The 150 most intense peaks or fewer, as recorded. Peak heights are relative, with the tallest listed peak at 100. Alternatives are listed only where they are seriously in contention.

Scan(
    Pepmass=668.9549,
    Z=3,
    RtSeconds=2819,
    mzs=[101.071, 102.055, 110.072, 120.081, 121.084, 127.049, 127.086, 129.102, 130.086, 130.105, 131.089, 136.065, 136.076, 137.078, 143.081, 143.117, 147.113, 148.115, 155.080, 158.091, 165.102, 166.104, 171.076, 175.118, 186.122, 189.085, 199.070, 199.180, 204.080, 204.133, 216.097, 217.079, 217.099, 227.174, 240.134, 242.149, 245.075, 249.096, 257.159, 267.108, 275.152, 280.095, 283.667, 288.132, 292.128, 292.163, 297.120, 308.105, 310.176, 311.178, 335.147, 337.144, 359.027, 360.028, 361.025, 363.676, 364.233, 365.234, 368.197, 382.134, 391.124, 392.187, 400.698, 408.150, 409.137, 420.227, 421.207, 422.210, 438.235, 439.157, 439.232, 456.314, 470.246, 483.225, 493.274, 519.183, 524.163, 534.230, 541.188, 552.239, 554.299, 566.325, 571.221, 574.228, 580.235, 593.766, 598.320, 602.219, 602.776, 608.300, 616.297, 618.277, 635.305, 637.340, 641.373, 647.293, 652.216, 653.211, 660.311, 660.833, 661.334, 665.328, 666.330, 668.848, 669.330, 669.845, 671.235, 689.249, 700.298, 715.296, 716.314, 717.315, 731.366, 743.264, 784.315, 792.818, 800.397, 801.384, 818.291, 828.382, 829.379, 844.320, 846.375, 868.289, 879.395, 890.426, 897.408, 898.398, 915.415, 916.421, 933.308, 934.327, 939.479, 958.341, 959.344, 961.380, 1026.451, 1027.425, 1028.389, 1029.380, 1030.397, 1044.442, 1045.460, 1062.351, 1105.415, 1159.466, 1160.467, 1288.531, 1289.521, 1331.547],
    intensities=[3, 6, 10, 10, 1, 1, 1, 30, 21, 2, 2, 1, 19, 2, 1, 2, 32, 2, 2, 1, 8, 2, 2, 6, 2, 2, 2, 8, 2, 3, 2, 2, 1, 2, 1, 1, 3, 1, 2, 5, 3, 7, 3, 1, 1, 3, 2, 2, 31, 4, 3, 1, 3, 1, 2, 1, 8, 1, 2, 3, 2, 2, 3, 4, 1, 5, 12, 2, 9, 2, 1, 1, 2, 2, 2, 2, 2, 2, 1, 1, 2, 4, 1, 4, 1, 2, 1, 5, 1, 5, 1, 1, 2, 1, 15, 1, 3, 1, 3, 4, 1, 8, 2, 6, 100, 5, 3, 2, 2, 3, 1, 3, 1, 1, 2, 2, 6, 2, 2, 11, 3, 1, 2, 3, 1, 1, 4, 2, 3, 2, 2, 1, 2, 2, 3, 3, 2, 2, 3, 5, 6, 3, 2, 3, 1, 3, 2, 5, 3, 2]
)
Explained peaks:
147.113,y1 +K
310.176,y2 +Y
438.235,y3 +Q
566.325,y4 +K
283.667,y4++
717.315,y5 +C(+47.98)
846.375,y6 +E
961.380,y7 +D
227.174,b2 +II
364.233,b3 +H
493.274,b4 +E
608.300,b5 +D
665.328,b6 +G
828.382,b7 +Y
915.415,b8 +S
1044.442,b9 +E
580.235,b10++ +D
1288.531,b11 +E
784.315,b13++ +C(+47.98)K
129.102,y1-H2O
130.086,y1-NH3
292.163,y2-H2O
421.207,y3-NH3
275.152,y4-NH3++
700.298,y5-NH3
1159.466,y9-H2O
897.408,b8-H2O
1026.451,b9-H2O
199.180,a2
189.085,int SE-CO
199.070,int SE-H2O
217.079,int SE
245.075,int ED
249.096,int HE-H2O
257.159,int KQ
267.108,int HE
280.095,int C(+47.98)K
292.128,int QY
382.134,int HED
391.124,int EC(+47.98)K-H2O
408.150,int C(+47.98)KQ
409.137,int EC(+47.98)K
439.157,int HEDG
524.163,int DEC(+47.98)K
101.071,immonium Q
102.055,immonium E
110.072,immonium H
136.076,immonium Y
130.105,y1-H2O 13C
131.089,y1-NH3 13C
137.078,immonium Y 13C
148.115,y1 13C
311.178,y2 13C
365.234,b3 13C
422.210,y3-NH3 13C
666.330,b6 13C
829.379,b7 13C
916.421,b8 13C
1160.467,y9-H2O 13C
Possible identities:
- IIHEDGYSEDEC(+47.98)KQYK, probable, 90%
Molecular formula: C84H125N21O34S | Monoisotopic mass: 2003.8419 Da | Precursor error: +0.5 ppm | Cleavages seen: 14 of 15 | Taxon: Mus musculus | Precursor neutral mass: 2003.843 Da

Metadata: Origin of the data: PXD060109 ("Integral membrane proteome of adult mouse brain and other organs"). The analysed material came from Mus musculus. Sample conditions: genotype: wild type; material: bladder; extract: integral membrane fraction (carbonate-extracted); time: adult. Protein cleavage by trypsin.